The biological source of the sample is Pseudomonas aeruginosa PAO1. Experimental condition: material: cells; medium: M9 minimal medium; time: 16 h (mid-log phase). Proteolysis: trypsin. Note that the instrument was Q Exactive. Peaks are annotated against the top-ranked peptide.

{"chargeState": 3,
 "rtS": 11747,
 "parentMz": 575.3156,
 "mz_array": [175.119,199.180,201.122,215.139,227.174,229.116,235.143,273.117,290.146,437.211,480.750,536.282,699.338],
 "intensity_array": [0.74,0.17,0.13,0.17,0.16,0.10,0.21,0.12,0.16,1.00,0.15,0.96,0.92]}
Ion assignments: 175.119 y1; 290.146 y2; 437.211 y3; 536.282 y4; 699.338 y5; 227.174 b2; 273.117 y2-NH3; 199.180 a2; 201.122 int. VE-CO; 215.139 int. TL; 229.116 int. VE
Proposed sequence: LLVETLADGLYVFDR
Est. probability: 0.90
Formula: C80H126N18O24 | Calculated monoisotopic mass: 1722.9192 Da | Mass error: +3.3 ppm | Intensity explained: 93% | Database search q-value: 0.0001 | Source protein: Cytosol aminopeptidase (pepA, O68822) | Species: Pseudomonas aeruginosa